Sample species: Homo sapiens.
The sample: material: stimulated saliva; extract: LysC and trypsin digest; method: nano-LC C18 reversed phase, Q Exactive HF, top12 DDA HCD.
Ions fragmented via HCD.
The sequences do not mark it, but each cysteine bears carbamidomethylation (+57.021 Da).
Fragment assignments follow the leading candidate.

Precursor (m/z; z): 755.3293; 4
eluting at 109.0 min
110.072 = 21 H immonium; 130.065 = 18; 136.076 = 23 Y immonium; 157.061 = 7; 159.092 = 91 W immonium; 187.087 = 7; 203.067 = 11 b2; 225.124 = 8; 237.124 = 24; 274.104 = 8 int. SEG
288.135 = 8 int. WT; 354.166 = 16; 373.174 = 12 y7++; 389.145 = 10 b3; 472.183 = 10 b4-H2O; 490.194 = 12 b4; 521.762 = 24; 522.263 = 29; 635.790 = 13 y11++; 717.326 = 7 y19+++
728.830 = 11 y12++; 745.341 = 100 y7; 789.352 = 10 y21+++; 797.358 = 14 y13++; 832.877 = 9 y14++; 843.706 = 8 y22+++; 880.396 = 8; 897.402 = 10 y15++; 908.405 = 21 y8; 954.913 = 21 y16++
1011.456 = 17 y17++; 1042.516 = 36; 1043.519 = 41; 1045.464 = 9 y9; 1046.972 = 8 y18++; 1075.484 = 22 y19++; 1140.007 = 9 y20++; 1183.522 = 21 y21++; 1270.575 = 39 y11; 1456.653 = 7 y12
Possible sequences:
  SDWTYSEGALDEAHWPQHYPACGGQR: 99%
Precursor mass error: +3.1 ppm
Explained intensity: 72%
Cleavages seen: 17 of 25
Taxon: Homo sapiens